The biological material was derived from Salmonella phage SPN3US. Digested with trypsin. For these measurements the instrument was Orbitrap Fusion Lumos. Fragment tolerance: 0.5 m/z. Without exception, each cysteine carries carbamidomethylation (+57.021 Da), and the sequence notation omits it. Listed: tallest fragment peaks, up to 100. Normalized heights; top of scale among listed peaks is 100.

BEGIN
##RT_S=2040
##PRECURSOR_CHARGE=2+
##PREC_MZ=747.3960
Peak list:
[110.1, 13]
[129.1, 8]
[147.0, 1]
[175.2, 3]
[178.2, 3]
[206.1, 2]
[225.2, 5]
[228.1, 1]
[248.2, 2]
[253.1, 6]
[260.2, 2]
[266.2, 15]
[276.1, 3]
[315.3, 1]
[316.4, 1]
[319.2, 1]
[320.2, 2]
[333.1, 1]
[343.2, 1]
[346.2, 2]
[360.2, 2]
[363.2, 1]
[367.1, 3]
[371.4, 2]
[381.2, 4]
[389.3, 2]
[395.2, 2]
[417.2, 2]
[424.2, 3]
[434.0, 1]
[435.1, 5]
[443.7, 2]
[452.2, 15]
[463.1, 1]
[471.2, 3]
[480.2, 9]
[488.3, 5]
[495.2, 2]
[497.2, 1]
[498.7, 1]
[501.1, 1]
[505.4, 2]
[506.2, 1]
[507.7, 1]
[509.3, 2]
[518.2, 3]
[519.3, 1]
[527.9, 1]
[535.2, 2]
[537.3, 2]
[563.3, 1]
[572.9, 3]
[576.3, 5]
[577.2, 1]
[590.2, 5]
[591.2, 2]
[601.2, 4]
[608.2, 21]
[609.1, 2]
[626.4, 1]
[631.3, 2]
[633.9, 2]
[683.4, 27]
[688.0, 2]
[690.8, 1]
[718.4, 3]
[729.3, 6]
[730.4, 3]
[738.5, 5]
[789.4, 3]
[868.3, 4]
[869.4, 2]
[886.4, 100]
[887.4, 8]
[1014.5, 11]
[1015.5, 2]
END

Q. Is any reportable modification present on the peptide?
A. Modifications to report: none.

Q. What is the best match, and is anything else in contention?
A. LNDHKPASIGQASR, 0.99

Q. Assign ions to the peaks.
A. [(110.1, "H immonium"), (175.2, "y1"), (395.2, "y8 2+"), (443.7, "y9 2+"), (452.2, "a4"), (480.2, "b4"), (518.2, "y5"), (519.3, "y5 isotope"), (576.3, "y11 2+"), (590.2, "b5-H2O"), (608.2, "b5"), (609.1, "b5 isotope"), (631.3, "y6"), (633.9, "y12 2+"), (718.4, "y7"), (738.5, "precursor-H2O 2+"), (789.4, "y8"), (886.4, "y9"), (887.4, "y9 isotope"), (1014.5, "y10")]

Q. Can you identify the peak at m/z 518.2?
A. mz=518.2; ion=y5; description=the last 5 residues (GQASR), charge 1+

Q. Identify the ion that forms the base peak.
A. Identity of m/z 886.4: y9 - the last 9 residues (PASIGQASR), charge 1+.